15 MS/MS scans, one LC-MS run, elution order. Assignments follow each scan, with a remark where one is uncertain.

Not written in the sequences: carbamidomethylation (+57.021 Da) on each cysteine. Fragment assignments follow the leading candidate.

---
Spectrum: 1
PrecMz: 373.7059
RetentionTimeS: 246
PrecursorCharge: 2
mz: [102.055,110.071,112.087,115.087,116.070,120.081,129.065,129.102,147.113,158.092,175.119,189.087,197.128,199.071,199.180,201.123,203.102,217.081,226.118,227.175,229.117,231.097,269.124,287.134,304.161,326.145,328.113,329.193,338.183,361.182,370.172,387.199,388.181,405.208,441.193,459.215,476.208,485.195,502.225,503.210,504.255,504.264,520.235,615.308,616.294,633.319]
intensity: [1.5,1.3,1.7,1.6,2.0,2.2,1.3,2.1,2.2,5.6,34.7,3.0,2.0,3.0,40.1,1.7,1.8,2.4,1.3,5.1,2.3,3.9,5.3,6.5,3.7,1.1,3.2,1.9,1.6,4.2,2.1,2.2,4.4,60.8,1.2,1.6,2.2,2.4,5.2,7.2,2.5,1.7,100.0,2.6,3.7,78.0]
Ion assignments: 147.113 (y1) | 405.208 (y4) | 520.235 (y5) | 633.319 (y6) | 227.175 (b2) | 129.102 (y1-H2O) | 387.199 (y4-H2O) | 388.181 (y4-NH3) | 502.225 (y5-H2O) | 503.210 (y5-NH3) | 615.308 (y6-H2O) | 616.294 (y6-NH3) | 199.180 (a2) | 201.123 (internal LD-CO) | 229.117 (internal LD)
Interpretation: ILDSGNK (very likely)

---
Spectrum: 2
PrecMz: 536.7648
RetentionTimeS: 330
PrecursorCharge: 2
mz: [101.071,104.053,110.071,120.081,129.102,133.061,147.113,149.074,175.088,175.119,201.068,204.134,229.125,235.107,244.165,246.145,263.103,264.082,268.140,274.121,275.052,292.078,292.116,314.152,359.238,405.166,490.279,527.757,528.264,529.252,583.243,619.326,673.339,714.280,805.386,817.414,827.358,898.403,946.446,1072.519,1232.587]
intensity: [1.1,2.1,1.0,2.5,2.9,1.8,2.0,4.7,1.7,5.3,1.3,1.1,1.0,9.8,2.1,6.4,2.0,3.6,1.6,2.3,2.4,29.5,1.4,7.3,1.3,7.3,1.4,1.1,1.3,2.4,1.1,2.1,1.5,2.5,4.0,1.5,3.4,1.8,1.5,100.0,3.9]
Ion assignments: 175.119 (y1) | 359.238 (y3) | 490.279 (y4) | 619.326 (y5) | 805.386 (y7) | 268.140 (b2) | 583.243 (b5) | 714.280 (b6) | 827.358 (b7) | 898.403 (b8) | 229.125 (y2-NH3) | 527.757 (precursor-H2O²⁺) | 1072.519 (precursor) | 101.071 (Q immonium) | 104.053 (M immonium)
Interpretation: (pyro)-QRGEEMIAR (very likely)

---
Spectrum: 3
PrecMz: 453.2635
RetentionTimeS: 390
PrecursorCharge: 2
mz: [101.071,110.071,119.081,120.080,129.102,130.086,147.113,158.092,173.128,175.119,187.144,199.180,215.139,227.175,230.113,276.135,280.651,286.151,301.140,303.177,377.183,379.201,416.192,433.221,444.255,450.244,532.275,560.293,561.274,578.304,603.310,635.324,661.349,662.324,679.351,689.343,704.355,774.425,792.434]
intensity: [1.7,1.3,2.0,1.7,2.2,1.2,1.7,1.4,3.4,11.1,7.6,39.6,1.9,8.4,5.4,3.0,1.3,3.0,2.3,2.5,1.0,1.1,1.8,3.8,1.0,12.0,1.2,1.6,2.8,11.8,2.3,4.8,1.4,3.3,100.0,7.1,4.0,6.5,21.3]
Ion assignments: 175.119 (y1) | 303.177 (y2) | 450.244 (y3) | 578.304 (y4) | 679.351 (y5) | 792.434 (y6) | 227.175 (b2) | 158.092 (y1-NH3) | 286.151 (y2-NH3) | 433.221 (y3-NH3) | 560.293 (y4-H2O) | 561.274 (y4-NH3) | 662.324 (y5-NH3) | 774.425 (y6-H2O) | 199.180 (a2) | 444.255 (precursor-H2O²⁺) | 187.144 (internal IT-CO) | 215.139 (internal IT) | 230.113 (internal TQ) | 276.135 (internal QF) | 377.183 (internal TQF) | 101.071 (Q immonium) | 120.080 (F immonium)
Interpretation: IITQFQR (near certain)

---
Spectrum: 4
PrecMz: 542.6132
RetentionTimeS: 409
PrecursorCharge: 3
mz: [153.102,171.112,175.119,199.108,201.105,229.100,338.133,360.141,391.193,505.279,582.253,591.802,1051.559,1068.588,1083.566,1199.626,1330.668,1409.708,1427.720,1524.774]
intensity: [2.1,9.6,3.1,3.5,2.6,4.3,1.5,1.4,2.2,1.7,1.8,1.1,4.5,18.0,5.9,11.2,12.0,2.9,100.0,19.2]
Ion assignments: 175.119 (y1) | 1068.588 (y10) | 1199.626 (y11) | 1330.668 (y12) | 1427.720 (y13) | 1524.774 (y14) | 199.108 (b2) | 1051.559 (y10-NH3) | 591.802 (y11-NH3²⁺) | 1409.708 (y13-H2O) | 171.112 (a2) | 201.105 (internal PM-CO) | 229.100 (internal PM) | 360.141 (internal PMM)
Interpretation: TPPMMPGSQRPLSAR (very likely)

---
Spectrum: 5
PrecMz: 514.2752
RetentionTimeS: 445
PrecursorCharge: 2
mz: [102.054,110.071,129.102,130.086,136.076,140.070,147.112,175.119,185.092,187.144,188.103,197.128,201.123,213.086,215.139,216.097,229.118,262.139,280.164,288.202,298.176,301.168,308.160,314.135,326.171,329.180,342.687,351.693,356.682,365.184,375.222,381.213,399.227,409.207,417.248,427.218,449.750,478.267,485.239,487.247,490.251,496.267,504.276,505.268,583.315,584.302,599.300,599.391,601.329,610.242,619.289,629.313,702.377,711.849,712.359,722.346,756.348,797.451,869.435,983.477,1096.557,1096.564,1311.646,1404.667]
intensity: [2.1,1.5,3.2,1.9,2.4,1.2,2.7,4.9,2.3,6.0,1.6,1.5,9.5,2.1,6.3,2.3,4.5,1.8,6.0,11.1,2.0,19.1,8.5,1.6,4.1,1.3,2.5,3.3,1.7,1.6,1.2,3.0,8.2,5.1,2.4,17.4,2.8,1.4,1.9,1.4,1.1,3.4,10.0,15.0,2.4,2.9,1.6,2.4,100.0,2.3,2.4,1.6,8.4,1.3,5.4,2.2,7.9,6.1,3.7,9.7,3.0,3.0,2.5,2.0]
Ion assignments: 175.119 (y1) | 288.202 (y2) | 417.248 (y3) | 504.276 (y4) | 601.329 (y5) | 301.168 (y5²⁺) | 449.750 (y8²⁺) | 314.135 (b3) | 427.218 (b4) | 487.247 (y4-NH3) | 583.315 (y5-H2O) | 584.302 (y5-NH3) | 409.207 (b4-H2O) | 102.054 (a1) | 505.268 (precursor-H2O²⁺) | 185.092 (internal PS) | 201.123 (internal SI) | 280.164 (internal PSI-H2O) | 298.176 (internal PSI)
Interpretation: EPSIPSEIR (toss-up); EPSISPEIR (long shot)
Probable second peptide in the scan: VENTLNIHEDLDK/3 at m/z 513.93, with 147.112 (y1) | 229.118 (b2) | 262.139 (y2) | 375.222 (y3) | 490.251 (y4) | 619.289 (y5) | 756.348 (y6) | 869.435 (y7) | 983.477 (y8) | 1096.564 (y9) | 1311.646 (y11)

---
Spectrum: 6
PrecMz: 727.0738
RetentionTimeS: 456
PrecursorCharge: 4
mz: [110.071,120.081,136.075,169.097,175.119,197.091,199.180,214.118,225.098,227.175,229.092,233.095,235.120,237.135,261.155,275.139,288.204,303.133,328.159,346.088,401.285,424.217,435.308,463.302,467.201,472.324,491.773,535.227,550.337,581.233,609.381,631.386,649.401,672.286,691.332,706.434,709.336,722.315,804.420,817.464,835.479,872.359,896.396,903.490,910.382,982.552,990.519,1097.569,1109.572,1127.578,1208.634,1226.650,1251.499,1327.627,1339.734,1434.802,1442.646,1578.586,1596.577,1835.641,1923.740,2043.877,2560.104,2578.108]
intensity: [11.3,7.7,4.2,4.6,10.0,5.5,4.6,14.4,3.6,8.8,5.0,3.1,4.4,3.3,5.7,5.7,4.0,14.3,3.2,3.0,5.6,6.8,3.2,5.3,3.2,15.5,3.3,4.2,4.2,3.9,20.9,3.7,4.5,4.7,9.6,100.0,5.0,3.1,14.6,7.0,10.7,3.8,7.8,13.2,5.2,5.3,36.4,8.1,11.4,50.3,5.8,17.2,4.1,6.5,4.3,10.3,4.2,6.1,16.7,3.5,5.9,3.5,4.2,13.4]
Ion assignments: 175.119 (y1) | 288.204 (y2) | 401.285 (y3) | 472.324 (y4) | 609.381 (y5) | 706.434 (y6) | 835.479 (y7) | 982.552 (y8) | 491.773 (y8²⁺) | 1097.569 (y9) | 1327.627 (y11) | 1442.646 (y12) | 2043.877 (y17) | 2578.108 (y22) | 214.118 (b2) | 328.159 (b3) | 1923.740 (b17) | 817.464 (y7-H2O) | 2560.104 (y22-H2O) | 197.091 (b2-NH3) | 199.180 (internal II-CO) | 227.175 (internal II) | 229.092 (internal NN) | 235.120 (internal PH) | 346.088 (internal DDD) | 535.227 (internal PDNHA) | 672.286 (internal PDNHAH) | 110.071 (H immonium) | 120.081 (F immonium) | 136.075 (Y immonium)
Interpretation: VNNPDNHAHYTEADDDDFEPHAIIR (near certain)

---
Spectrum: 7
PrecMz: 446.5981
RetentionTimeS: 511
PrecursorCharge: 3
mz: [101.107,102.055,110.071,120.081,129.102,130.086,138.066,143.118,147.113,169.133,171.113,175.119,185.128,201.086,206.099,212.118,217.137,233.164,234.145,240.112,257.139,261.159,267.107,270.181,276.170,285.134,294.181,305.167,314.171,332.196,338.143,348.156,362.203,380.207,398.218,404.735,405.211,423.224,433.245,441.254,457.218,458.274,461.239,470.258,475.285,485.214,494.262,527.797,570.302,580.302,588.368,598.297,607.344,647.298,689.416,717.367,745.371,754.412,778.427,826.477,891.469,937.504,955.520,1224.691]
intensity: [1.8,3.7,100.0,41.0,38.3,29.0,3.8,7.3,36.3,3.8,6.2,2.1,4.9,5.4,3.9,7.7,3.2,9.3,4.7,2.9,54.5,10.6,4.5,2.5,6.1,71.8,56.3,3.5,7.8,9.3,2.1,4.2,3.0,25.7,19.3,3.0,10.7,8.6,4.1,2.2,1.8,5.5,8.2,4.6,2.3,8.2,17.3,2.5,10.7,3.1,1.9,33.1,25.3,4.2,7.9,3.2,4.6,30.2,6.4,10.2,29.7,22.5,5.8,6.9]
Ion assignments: 147.113 (y1) | 234.145 (y2) | 362.203 (y3) | 475.285 (y4) | 588.368 (y5) | 689.416 (y6) | 826.477 (y7) | 955.520 (y8) | 527.797 (y9²⁺) | 1224.691 (y11) | 171.113 (b2) | 129.102 (y1-H2O) | 130.086 (y1-NH3) | 404.735 (y7-H2O²⁺) | 937.504 (y8-H2O) | 143.118 (a2) | 270.181 (internal GIV) | 101.107 (K immonium) | 102.055 (E immonium) | 110.071 (H immonium)
Interpretation: IGIVEHTLLQSK (near certain)

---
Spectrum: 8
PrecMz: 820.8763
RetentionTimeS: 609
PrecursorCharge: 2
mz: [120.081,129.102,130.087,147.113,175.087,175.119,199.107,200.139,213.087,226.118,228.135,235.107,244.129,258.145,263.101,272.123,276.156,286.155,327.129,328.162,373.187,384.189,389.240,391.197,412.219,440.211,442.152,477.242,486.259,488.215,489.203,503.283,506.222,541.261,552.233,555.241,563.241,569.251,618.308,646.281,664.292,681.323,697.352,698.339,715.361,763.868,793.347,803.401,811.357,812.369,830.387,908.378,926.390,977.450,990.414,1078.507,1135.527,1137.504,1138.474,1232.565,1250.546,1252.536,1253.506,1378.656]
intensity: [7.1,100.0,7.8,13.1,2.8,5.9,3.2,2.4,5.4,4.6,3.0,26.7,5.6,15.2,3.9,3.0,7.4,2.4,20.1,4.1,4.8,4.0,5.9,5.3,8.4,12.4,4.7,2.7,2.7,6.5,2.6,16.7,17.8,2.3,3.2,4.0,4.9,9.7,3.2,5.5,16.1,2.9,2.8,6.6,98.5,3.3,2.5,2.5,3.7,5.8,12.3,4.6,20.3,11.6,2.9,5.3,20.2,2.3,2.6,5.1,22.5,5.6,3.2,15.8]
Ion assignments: 147.113 (y1) | 276.156 (y2) | 389.240 (y3) | 503.283 (y4) | 618.308 (y5) | 715.361 (y6) | 830.387 (y7) | 977.450 (y8) | 1078.507 (y9) | 1135.527 (y10) | 1250.546 (y11) | 1378.656 (y12) | 263.101 (b2) | 391.197 (b3) | 506.222 (b4) | 563.241 (b5) | 664.292 (b6) | 811.357 (b7) | 926.390 (b8) | 1138.474 (b10) | 129.102 (y1-H2O) | 130.087 (y1-NH3) | 258.145 (y2-H2O) | 486.259 (y4-NH3) | 697.352 (y6-H2O) | 698.339 (y6-NH3) | 1232.565 (y11-H2O) | 681.323 (y12-NH3²⁺) | 373.187 (b3-H2O) | 488.215 (b4-H2O) | 489.203 (b4-NH3) | 646.281 (b6-H2O) | 793.347 (b7-H2O) | 908.378 (b8-H2O) | 235.107 (a2) | 812.369 (precursor-NH3²⁺) | 200.139 (internal NL-CO) | 213.087 (internal DP) | 228.135 (internal NL) | 244.129 (internal KD) | 327.129 (internal PDN) | 440.211 (internal PDNL) | 120.081 (F immonium)
Interpretation: DFKDGTFDPDNLEK (near certain)

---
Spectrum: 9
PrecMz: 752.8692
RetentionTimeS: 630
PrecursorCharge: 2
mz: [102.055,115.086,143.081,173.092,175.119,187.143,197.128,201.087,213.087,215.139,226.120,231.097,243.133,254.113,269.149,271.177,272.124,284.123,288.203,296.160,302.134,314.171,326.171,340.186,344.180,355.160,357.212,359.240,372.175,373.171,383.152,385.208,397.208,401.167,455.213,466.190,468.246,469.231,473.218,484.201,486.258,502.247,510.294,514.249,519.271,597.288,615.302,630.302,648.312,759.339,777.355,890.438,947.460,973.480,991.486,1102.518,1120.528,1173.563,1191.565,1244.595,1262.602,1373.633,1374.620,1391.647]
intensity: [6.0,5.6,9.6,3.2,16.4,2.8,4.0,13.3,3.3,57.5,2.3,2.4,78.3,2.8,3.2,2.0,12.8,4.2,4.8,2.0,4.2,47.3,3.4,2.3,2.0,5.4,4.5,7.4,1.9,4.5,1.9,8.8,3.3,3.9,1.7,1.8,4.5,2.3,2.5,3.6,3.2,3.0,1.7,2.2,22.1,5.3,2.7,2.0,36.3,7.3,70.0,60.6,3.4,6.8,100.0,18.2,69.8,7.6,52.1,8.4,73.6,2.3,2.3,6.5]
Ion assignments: 175.119 (y1) | 288.203 (y2) | 359.240 (y3) | 519.271 (y4) | 648.312 (y5) | 777.355 (y6) | 890.438 (y7) | 991.486 (y8) | 1120.528 (y9) | 1191.565 (y10) | 1262.602 (y11) | 1391.647 (y12) | 243.133 (b2) | 314.171 (b3) | 385.208 (b4) | 514.249 (b5) | 615.302 (b6) | 271.177 (y2-NH3) | 502.247 (y4-NH3) | 630.302 (y5-H2O) | 759.339 (y6-H2O) | 973.480 (y8-H2O) | 1102.518 (y9-H2O) | 1173.563 (y10-H2O) | 1244.595 (y11-H2O) | 1373.633 (y12-H2O) | 1374.620 (y12-NH3) | 296.160 (b3-H2O) | 597.288 (b6-H2O) | 215.139 (a2) | 357.212 (a4) | 486.258 (a5) | 115.086 (internal AA-CO) | 143.081 (internal AA) | 173.092 (internal EA-CO) | 201.087 (internal EA) | 213.087 (internal ET-H2O) | 231.097 (internal ET) | 254.113 (internal EAA-H2O) | 272.124 (internal EAA) | 284.123 (internal AET-H2O) | 302.134 (internal AET) | 326.171 (internal ETL-H2O) | 344.180 (internal ETL) | 372.175 (internal LEE) | 373.171 (internal AAET) | 401.167 (internal EAAE) | 102.055 (E immonium)
Interpretation: LEAAETLEECALR (near certain)

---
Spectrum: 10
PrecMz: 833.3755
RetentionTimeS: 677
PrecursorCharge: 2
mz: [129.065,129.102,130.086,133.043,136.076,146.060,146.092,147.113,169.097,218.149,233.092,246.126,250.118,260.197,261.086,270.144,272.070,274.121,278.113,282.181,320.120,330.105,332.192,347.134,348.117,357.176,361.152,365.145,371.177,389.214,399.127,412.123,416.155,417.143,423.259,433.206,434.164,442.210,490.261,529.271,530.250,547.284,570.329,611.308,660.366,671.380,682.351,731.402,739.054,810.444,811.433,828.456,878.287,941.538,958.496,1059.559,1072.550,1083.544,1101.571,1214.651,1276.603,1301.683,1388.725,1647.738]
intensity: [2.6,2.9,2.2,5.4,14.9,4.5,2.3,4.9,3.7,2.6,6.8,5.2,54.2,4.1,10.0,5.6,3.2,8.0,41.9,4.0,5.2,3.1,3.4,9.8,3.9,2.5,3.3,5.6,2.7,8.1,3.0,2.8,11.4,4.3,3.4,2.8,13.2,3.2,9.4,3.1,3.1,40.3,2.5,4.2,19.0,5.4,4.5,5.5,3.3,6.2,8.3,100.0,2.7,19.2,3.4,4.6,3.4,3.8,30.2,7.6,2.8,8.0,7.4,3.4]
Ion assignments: 147.113 (y1) | 260.197 (y2) | 423.259 (y3) | 570.329 (y4) | 671.380 (y5) | 958.496 (y8) | 1059.559 (y9) | 1276.603 (y11) | 129.102 (y1-H2O) | 130.086 (y1-NH3) | 272.070 (b2-NH3) | 878.287 (b8-H2O) | 133.043 (C(cam) immonium) | 136.076 (Y immonium)
Interpretation: QCTGCTGMVTFYIK (very likely)

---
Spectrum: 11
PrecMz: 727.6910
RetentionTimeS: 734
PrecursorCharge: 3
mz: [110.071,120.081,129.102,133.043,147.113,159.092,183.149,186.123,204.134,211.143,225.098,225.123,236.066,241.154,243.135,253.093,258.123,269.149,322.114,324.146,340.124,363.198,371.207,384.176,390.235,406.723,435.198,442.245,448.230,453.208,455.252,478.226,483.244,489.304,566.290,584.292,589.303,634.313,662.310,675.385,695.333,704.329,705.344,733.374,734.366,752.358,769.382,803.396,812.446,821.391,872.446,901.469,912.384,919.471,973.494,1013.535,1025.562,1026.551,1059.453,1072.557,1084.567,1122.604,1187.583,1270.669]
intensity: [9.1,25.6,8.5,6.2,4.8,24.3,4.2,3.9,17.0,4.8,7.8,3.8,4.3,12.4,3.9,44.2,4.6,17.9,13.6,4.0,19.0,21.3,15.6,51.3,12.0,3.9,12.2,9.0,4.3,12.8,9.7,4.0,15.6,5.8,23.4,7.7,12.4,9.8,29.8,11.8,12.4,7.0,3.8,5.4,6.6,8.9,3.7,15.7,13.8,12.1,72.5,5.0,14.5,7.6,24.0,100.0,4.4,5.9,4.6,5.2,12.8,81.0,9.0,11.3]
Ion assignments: 147.113 (y1) | 204.134 (y2) | 390.235 (y4) | 489.304 (y5) | 675.385 (y6) | 812.446 (y7) | 406.723 (y7²⁺) | 1025.562 (y10) | 1122.604 (y11) | 253.093 (b2) | 340.124 (b3) | 453.208 (b4) | 566.290 (b5) | 695.333 (b6) | 752.358 (b7) | 912.384 (b8) | 1059.453 (b9) | 129.102 (y1-H2O) | 186.123 (y2-H2O) | 322.114 (b3-H2O) | 435.198 (b4-H2O) | 225.098 (a2) | 225.123 (internal LE-H2O) | 243.135 (internal LE) | 324.146 (internal HW) | 448.230 (internal PGGVH) | 110.071 (H immonium) | 120.081 (F immonium) | 133.043 (C(cam) immonium) | 159.092 (W immonium)
Interpretation: DHSLLEGCFPGGVHWVSVGK (near certain)
Probable second peptide in the scan: LAWAPLVDAQGSAR/2 at m/z 727.89, with 371.207 (b3) | 442.245 (b4) | 589.303 (y6) | 704.329 (y7) | 803.396 (y8) | 1013.535 (y10) | 1084.567 (y11)

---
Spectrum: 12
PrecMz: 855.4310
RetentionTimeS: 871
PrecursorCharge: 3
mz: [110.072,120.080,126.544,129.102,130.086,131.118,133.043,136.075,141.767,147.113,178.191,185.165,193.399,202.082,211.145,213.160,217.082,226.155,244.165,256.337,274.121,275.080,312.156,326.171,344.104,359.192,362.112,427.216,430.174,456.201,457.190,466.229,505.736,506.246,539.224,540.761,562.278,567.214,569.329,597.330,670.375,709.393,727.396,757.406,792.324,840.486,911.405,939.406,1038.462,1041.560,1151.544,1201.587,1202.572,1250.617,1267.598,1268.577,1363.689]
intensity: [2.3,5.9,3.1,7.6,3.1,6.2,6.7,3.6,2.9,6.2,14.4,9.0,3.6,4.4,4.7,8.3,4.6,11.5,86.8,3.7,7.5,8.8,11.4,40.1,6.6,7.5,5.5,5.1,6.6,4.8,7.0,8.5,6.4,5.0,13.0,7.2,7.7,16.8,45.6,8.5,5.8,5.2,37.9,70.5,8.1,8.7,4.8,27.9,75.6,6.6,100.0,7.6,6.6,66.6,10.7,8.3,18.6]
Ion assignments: 147.113 (y1) | 244.165 (y2) | 359.192 (y3) | 569.329 (y5) | 670.375 (y6) | 727.396 (y7) | 840.486 (y8) | 1041.560 (y10) | 1201.587 (y11) | 567.214 (b5) | 792.324 (b7) | 1038.462 (b9) | 1151.544 (b10) | 1250.617 (b11) | 1363.689 (b12) | 129.102 (y1-H2O) | 130.086 (y1-NH3) | 226.155 (y2-H2O) | 709.393 (y7-H2O) | 539.224 (a5) | 185.165 (internal VL-CO) | 202.082 (internal NS) | 211.145 (internal PL) | 213.160 (internal VL) | 274.121 (internal LC) | 275.080 (internal CN) | 326.171 (internal PLD) | 344.104 (internal CNS-H2O) | 362.112 (internal CNS) | 427.216 (internal TPLD) | 110.072 (H immonium) | 120.080 (F immonium) | 133.043 (C(cam) immonium)
Interpretation: ADENHPQFVLVLCNSIGTPLDPK (near certain)

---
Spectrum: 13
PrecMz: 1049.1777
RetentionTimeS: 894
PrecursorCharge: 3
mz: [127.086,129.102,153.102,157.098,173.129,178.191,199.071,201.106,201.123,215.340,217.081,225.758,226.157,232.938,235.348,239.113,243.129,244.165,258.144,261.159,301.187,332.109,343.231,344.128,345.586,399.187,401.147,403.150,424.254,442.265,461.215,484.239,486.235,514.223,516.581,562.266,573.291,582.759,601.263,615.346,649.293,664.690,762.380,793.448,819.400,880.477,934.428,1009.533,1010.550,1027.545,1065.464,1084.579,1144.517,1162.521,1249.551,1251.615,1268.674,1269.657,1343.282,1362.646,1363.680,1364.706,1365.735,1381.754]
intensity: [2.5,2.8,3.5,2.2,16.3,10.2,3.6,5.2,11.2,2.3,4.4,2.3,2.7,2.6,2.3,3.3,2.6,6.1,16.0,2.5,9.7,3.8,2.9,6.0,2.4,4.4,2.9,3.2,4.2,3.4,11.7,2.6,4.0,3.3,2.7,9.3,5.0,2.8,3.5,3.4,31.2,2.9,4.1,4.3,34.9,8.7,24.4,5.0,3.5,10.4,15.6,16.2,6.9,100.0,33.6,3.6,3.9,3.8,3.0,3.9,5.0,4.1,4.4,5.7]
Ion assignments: 244.165 (y2) | 301.187 (y3) | 461.215 (y4) | 562.266 (y5) | 649.293 (y6) | 762.380 (y7) | 819.400 (y8) | 934.428 (y9) | 1065.464 (y10) | 1162.521 (y11) | 1249.551 (y12) | 1362.646 (y13) | 201.123 (b2) | 258.144 (b3) | 442.265 (b5) | 793.448 (b8) | 880.477 (b9) | 1027.545 (b10) | 1084.579 (b11) | 1268.674 (b13) | 1381.754 (b14) | 129.102 (y1-H2O) | 226.157 (y2-H2O) | 1144.517 (y11-H2O) | 424.254 (b5-H2O) | 1009.533 (b10-H2O) | 173.129 (a2) | 199.071 (internal DT-H2O) | 217.081 (internal DT) | 239.113 (internal TH) | 332.109 (internal DTD) | 344.128 (internal PMD) | 401.147 (internal PMDG) | 484.239 (internal PSLAD) | 601.263 (internal PMDGIS)
Interpretation: SLGLALTHSFGPSLADTDLSPMDGISTCGPK (near certain)

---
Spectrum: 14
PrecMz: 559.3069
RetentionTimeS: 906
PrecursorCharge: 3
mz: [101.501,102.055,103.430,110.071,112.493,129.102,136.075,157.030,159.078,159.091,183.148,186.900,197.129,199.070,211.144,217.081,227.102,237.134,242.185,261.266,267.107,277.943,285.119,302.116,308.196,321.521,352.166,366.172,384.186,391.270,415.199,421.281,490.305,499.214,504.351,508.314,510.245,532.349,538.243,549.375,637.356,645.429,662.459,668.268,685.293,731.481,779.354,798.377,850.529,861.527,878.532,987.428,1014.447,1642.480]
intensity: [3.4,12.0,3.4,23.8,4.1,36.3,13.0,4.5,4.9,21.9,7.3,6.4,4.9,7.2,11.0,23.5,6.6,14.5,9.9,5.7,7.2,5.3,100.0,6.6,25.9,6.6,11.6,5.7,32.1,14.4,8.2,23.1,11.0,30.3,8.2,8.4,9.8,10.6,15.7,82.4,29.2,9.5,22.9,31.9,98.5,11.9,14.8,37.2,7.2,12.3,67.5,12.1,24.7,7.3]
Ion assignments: 285.119 (y2) | 384.186 (y3) | 499.214 (y4) | 685.293 (y5) | 798.377 (y6) | 1014.447 (y8) | 242.185 (b2) | 549.375 (b5) | 662.459 (b6) | 878.532 (b8) | 267.107 (y2-H2O) | 532.349 (b5-NH3) | 645.429 (b6-NH3) | 731.481 (b7-H2O) | 183.148 (internal LP-CO) | 199.070 (internal SE-H2O) | 211.144 (internal LP) | 217.081 (internal SE) | 237.134 (internal VH) | 308.196 (internal LPP) | 415.199 (internal IWD) | 421.281 (internal LPPL) | 508.314 (internal PPLLS) | 538.243 (internal WDVH) | 637.356 (internal PPLLSE) | 102.055 (E immonium) | 110.071 (H immonium) | 159.091 (W immonium)
Interpretation: KLPPLLSEIWDVHE (near certain)

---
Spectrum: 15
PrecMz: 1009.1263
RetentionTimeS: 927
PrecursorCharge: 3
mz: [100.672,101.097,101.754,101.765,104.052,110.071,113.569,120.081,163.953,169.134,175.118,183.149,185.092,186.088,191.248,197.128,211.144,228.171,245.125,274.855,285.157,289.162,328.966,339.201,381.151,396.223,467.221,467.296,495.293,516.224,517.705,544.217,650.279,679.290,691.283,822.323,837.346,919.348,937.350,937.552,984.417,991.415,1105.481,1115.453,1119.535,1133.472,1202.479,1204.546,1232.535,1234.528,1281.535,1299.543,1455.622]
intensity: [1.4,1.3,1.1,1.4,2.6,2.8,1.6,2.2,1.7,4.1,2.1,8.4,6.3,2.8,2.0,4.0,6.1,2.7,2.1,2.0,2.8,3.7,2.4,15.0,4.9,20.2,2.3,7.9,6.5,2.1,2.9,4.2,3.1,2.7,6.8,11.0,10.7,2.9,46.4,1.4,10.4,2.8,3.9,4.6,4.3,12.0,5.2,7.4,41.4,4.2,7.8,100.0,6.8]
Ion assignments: 175.118 (y1) | 289.162 (y2) | 679.290 (y5) | 837.346 (y7) | 984.417 (y8) | 1115.453 (y9) | 1202.479 (y10) | 1299.543 (y11) | 650.279 (y11²⁺) | 1455.622 (y13) | 381.151 (b4) | 544.217 (b5) | 691.283 (b6) | 822.323 (b7) | 937.350 (b8) | 517.705 (b9²⁺) | 1133.472 (b10) | 1232.535 (b11) | 1281.535 (y11-H2O) | 919.348 (b8-H2O) | 1105.481 (a10) | 1204.546 (a11) | 169.134 (internal PV-CO) | 183.149 (internal PL-CO) | 185.092 (internal PS) | 186.088 (internal QG) | 197.128 (internal PV) | 211.144 (internal PL) | 285.157 (internal QGV) | 339.201 (internal PLQ) | 396.223 (internal PLQG) | 495.293 (internal PLQGV) | 104.052 (M immonium) | 110.071 (H immonium) | 120.081 (F immonium)
Interpretation: HGGEYFMDPVVPLQGVPSMFGTTCENR (near certain)

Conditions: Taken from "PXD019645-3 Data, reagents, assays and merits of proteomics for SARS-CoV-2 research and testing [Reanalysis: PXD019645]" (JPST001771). The sample: material: cells. The peptides come from proteins digested with trypsin. Spectrometer: Orbitrap Fusion Lumos.